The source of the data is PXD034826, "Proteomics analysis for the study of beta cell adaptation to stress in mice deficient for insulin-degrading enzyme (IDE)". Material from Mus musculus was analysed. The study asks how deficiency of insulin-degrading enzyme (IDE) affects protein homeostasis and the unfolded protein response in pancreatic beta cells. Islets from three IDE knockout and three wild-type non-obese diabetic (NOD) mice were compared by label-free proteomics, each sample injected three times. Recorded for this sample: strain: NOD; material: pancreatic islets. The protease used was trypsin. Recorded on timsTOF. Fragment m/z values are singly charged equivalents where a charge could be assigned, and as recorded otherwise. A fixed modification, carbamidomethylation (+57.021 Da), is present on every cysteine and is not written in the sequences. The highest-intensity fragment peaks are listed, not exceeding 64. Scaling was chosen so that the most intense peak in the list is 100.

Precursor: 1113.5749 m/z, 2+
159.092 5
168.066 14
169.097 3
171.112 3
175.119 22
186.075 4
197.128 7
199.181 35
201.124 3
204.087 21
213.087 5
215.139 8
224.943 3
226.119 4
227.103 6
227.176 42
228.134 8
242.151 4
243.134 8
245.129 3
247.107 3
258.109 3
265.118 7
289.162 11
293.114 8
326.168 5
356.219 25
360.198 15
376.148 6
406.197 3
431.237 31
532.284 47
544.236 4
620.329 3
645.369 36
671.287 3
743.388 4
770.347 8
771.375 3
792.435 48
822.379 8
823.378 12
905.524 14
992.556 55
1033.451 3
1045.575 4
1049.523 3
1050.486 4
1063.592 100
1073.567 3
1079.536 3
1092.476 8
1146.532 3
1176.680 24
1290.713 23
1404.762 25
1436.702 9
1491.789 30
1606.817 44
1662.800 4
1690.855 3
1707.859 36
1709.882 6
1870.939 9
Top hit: LLEYTDSNNIASLFLTAANR
Reliability: near certain, 99%
PTMs: none
Monoisotopic mass: 2225.1328 Da
Mass error: +1.1 ppm
Explained intensity: 83%
Bond coverage: 18 of 19
Precursor neutral mass: 2225.135 Da
Order not shown by the fragments: none
Explained peaks:
159.092 5 ?
168.066 14 ?
169.097 3 ?
171.112 3 ?
175.119 22 y(1)
186.075 4 ?
197.128 7 internal LT-H2O
199.181 35 a(2)
201.124 3 internal SL
204.087 21 ?
213.087 5 ?
215.139 8 internal LT
224.943 3 ?
226.119 4 ?
227.103 6 ?
227.176 42 b(2)
228.134 8 internal NI
242.151 4 ?
243.134 8 internal LE
245.129 3 ?
247.107 3 internal YT-H2O
258.109 3 ?
265.118 7 internal YT
289.162 11 y(2)
293.114 8 internal EY
326.168 5 ?
356.219 25 b(3)
360.198 15 y(3)
376.148 6 ?
406.197 3 internal LEY
431.237 31 y(4)
532.284 47 y(5)
544.236 4 ?
620.329 3 b(5)
645.369 36 y(6)
671.287 3 ?
743.388 4 ?
770.347 8 ?
771.375 3 ?
792.435 48 y(7)
822.379 8 b(7)
823.378 12 ?
905.524 14 y(8)
992.556 55 y(9)
1033.451 3 b(9)-NH3
1045.575 4 y(10)-H2O
1049.523 3 ?
1050.486 4 b(9)
1063.592 100 y(10)
1073.567 3 ?
1079.536 3 ?
1092.476 8 ?
1146.532 3 b(10)-NH3
1176.680 24 y(11)
1290.713 23 y(12)
1404.762 25 y(13)
1436.702 9 ?
1491.789 30 y(14)
1606.817 44 y(15)
1662.800 4 ?
1690.855 3 y(16)-NH3
1707.859 36 y(16)
1709.882 6 ?
1870.939 9 y(17)